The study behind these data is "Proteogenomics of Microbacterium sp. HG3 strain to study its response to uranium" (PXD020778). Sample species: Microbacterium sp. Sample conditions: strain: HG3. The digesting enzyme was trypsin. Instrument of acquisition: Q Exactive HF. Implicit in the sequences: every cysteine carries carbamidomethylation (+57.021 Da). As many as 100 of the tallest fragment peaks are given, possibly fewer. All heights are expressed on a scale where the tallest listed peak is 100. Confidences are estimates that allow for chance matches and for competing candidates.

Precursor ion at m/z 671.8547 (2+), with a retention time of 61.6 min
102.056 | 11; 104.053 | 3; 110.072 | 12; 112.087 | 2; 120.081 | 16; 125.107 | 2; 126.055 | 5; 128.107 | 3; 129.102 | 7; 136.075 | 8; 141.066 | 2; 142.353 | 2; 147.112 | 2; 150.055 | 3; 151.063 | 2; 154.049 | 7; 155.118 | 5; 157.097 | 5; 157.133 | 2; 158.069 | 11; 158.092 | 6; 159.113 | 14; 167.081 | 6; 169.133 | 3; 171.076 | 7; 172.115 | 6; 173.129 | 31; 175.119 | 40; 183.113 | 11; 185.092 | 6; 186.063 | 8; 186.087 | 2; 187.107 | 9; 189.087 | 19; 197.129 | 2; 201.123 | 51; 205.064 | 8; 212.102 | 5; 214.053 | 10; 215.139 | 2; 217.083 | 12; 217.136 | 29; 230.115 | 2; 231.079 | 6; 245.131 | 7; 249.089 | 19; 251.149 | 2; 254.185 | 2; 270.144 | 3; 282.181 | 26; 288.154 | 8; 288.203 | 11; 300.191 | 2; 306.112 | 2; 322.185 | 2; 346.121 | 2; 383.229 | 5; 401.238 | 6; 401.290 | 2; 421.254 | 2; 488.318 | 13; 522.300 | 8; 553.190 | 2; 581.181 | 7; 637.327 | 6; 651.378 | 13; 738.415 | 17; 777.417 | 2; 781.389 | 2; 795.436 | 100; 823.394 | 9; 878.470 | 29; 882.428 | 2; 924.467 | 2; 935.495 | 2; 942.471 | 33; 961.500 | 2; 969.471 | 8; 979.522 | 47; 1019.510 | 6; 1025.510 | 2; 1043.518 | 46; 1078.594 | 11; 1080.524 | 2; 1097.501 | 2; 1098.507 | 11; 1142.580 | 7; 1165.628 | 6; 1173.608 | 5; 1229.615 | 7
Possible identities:
1. LSVTM(ox)GSYSLLR | near certain
Molecular formula: C58H99N15O19S | Mass error: -1.0 ppm | Matched intensity: 66% | Backbone bonds with an ion: 11 of 11 | Order not shown by the fragments: none
Annotated peaks:
- y1 +R, 175.119
- y2 +L, 288.203
- y3 +L, 401.290
- y4 +S, 488.318
- y5 +Y, 651.378
- y6 +S, 738.415
- y7 +G, 795.436
- y8 +M(ox), 942.471
- y9 +T, 1043.518
- y10 +V, 1142.580
- y11 +S, 1229.615
- b2 +LS, 201.123
- b3 +V, 300.191
- b4 +T, 401.238
- y1-NH3, 158.092
- y8-CH4SO, 878.470
- y8-H2O, 924.467
- y9-CH4SO, 979.522
- y9-H2O, 1025.510
- y10-CH4SO, 1078.594
- y11-CH4SO, 1165.628
- b2-H2O, 183.113
- b3-H2O, 282.181
- b4-H2O, 383.229
- a2, 173.129
- internal-SV-CO, 159.113
- internal-SV, 187.107
- internal-M(ox)G, 205.064
- internal-TM(ox)-H2O, 231.079
- internal-TM(ox), 249.089
- internal-SVT-H2O, 270.144
- internal-SVT, 288.154
- internal-TM(ox)G, 306.112
- imm. M, 104.053
- imm. R-NH3, 112.087
- imm. Y, 136.075